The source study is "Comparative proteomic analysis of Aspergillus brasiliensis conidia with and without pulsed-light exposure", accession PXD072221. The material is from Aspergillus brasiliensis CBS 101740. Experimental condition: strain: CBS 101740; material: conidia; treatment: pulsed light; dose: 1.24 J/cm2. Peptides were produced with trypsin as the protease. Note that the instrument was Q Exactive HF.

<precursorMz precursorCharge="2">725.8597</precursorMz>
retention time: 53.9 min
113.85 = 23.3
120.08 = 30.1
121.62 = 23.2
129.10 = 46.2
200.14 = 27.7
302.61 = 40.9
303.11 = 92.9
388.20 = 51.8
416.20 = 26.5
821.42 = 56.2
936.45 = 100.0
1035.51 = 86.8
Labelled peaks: 821.42 is y8, 936.45 is y9 +D, 1035.51 is y10 +V, 303.11 is b3 +MGN, 416.20 is b4 +I, 120.08 is imm F
Hits:
1. MGNIVDANGTVFGR (prob. 90%)
Formula: C61H99N19O20S | Intensity explained: 65% | Backbone bonds with an ion: 4 of 13 | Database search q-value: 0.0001 | Protein's organism: Aspergillus brasiliensis | Observed mass: 1449.705 Da | Order not shown by the fragments: M1-N3, A7-R14